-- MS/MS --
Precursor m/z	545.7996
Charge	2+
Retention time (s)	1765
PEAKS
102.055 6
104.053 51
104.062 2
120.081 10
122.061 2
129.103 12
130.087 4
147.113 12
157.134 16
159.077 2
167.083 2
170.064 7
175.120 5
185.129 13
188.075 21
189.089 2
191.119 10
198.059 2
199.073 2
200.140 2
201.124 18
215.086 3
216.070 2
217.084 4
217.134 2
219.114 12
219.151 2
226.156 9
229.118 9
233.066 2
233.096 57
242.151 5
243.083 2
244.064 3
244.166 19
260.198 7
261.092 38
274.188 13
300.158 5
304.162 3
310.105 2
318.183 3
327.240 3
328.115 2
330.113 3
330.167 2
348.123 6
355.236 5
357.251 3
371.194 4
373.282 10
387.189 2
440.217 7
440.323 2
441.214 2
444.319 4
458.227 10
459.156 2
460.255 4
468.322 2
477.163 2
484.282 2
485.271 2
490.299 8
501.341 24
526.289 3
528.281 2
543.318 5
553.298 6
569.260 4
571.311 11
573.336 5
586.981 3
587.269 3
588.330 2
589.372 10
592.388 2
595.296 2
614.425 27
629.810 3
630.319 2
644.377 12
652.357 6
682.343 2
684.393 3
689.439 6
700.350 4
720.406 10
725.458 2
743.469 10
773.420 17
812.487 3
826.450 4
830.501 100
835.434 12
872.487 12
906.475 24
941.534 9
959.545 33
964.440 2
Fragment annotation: y1 +K at 147.113, y2 +I at 260.198, y3 +L at 373.282, y4 +A at 444.319, y5 +G at 501.341, y6 +L at 614.425, y7 +E at 743.469, y8 +S at 830.501, y9 +E at 959.545, b2 +ME at 261.092, b3 +S at 348.123, b4 +E at 477.163, y1-H2O at 129.103, y1-NH3 at 130.087, y7-H2O at 725.458, y8-H2O at 812.487, y9-H2O at 941.534, b2-H2O at 243.083, b3-H2O at 330.113, b4-H2O at 459.156, a2 at 233.096, int(AL-CO) at 157.134, int(AL) at 185.129, int(ES-CO) at 189.089, int(ES-H2O) at 199.073, int(ES) at 217.084, int(LGA) at 242.151, int(ELG) at 300.158, int(SEL) at 330.167, int(LGAL) at 355.236, int(ELGA) at 371.194, int(SELG) at 387.189, imm E at 102.055, imm M at 104.053
Sequences that fit:
1. MESELGALIK (prob. 99%)
Modifications: none
Calculated monoisotopic mass: 1089.5740 Da
Precursor mass error: +9.8 ppm
Explained intensity: 56%
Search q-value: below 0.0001
Protein match: A-type ATP synthase subunit A (atpA, Q6LYE7)
Protein positions: 577-586
Protein's organism: Methanococcus maripaludis
Neutral mass: 1089.585 Da
Order not shown by the fragments: none

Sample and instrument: The study covers Nitratidesulfovibrio vulgaris str. Hildenborough and Methanococcus maripaludis S2. Sample details: material: whole cells; medium: CCMA medium, anaerobic, 37 °C; time: stationary phase. Digestion was done with trypsin. Fragment spectra were generated by HCD and measured on Orbitrap Exploris 480.